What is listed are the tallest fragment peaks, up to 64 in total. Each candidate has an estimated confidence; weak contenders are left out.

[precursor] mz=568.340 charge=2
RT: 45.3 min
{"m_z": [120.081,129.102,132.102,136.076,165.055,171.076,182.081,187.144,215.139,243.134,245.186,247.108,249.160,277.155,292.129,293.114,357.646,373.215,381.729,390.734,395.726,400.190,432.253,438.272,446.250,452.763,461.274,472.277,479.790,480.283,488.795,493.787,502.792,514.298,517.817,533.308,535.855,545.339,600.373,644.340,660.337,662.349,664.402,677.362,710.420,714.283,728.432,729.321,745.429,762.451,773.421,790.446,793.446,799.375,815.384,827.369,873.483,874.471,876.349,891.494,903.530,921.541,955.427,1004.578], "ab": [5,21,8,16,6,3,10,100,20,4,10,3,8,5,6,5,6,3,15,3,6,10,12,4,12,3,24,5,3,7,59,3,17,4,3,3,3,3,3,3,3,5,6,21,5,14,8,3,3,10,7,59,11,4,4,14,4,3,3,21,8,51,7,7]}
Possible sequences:
1) TIKEKQYIL | very high
Elemental formula: C53H90N12O15
Calculated mass: 1134.6649 Da
Matched intensity: 52%
Backbone bonds with an ion: 8 of 8
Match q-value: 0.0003
Source protein: LYR motif-containing protein 1 (LYRM1, O43325)
Position in protein: 33-41
Taxon: Homo sapiens
Observed mass: 1134.665 Da
Ion assignments:
m/z 187.144: a2
m/z 921.541: y7
m/z 461.274: y7++
m/z 891.494: b7
m/z 215.139: b2
m/z 502.792: b8++
m/z 136.076: Imm-Y
m/z 446.250: b7++
m/z 793.446: y6
m/z 245.186: y2
m/z 903.530: y7-H2O
m/z 728.432: b6
m/z 132.102: y1
m/z 249.160: int. YI-CO
m/z 1004.578: b8
m/z 292.129: int. QY
m/z 664.402: y5
m/z 472.277: b4
m/z 277.155: int. YI
m/z 710.420: b6-H2O
m/z 873.483: b7-H2O
m/z 514.298: int. KEKQ
m/z 517.817: y8++
m/z 533.308: int. KQYI
m/z 493.787: b8-H2O++
m/z 452.763: y7-NH3++
m/z 874.471: b7-NH3
m/z 600.373: b5

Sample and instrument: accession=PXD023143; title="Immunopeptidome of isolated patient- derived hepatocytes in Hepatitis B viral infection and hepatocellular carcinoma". The sample derives from Homo sapiens. The study maps HLA class I peptides presented by primary hepatocytes isolated from liver tissue of patients with HBV infection and/or hepatocellular carcinoma, to find HBV-derived and tumour-associated antigen peptides for immunotherapy. Hepatocytes from tumour-free and tumour tissues were isolated without perfusion, HLA-I complexes were immunoprecipitated, and the eluted peptides were identified by LC-MS/MS. Recorded for this sample: extract: HLA-I bound peptides (immunoprecipitation). There was no protease digestion in this experiment. Mass spectrometer Orbitrap Fusion Lumos, fragmentation HCD.